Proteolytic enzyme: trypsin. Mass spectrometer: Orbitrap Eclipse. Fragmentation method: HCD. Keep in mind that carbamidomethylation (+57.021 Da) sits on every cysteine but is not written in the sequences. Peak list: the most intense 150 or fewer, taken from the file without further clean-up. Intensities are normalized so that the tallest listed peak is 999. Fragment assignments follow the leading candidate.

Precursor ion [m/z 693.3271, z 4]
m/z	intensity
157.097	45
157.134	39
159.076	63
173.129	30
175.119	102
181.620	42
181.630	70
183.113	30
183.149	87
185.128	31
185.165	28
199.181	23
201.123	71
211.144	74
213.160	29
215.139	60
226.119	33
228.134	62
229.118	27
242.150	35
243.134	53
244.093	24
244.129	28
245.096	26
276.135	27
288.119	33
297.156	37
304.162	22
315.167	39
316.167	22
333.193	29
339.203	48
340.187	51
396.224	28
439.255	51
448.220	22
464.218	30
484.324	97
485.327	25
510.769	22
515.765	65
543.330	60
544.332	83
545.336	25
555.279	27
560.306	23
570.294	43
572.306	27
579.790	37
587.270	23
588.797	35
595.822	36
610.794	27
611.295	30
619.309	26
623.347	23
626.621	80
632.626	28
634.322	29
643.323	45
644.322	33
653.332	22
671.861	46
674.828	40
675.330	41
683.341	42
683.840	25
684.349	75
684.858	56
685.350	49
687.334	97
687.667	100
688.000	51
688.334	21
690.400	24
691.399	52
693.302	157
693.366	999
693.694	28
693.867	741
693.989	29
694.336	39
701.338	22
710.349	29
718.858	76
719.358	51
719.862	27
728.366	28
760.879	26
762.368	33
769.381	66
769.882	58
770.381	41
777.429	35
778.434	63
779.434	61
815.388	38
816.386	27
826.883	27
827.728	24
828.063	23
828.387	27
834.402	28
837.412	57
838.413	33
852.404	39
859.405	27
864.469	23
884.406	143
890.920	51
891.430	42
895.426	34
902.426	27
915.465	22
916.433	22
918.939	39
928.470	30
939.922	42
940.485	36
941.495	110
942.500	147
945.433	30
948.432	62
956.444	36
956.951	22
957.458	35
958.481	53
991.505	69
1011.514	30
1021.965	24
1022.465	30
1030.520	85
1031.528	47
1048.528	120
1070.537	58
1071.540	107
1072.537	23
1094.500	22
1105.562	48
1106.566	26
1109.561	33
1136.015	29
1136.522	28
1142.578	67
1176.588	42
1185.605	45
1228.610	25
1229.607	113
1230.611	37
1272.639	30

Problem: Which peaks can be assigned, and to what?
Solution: [(175.119, "y1+"), (484.324, "y4+"), (864.469, "y7+"), (1109.561, "y9+"), (555.279, "y9++"), (619.309, "y10++"), (683.341, "y11++"), (718.858, "y12++"), (769.381, "y13++"), (890.920, "y15++"), (956.444, "y16++"), (1021.965, "y17++"), (1136.015, "y19++"), (827.728, "y21+++"), (159.076, "b2+"), (728.366, "b7+"), (859.405, "b8+"), (610.794, "y10-NH3++"), (674.828, "y11-NH3++"), (710.349, "b7-H2O+"), (485.327, "y4+ isotope"), (611.295, "y10-NH3++ isotope"), (675.330, "y11-NH3++ isotope"), (683.840, "y11++ isotope"), (719.358, "y12++ isotope"), (719.862, "y12++ 2nd isotope"), (769.882, "y13++ isotope"), (770.381, "y13++ 2nd isotope"), (828.063, "y21+++ isotope"), (956.951, "y16++ isotope"), (957.458, "y16++ 2nd isotope"), (1022.465, "y17++ isotope"), (1136.522, "y19++ isotope")]

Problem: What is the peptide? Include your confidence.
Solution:
1) SAMPIEVMMNETAQQNMENHPVIR - 0.99
Looks chimeric with: GVSAEYSFPIWK/2 at m/z 692.35, with b2+ 157.097, b3+ 244.129, b4+ 315.167, y2+ 333.193, y4+ 543.330, y5+ 690.400, y6+ 777.429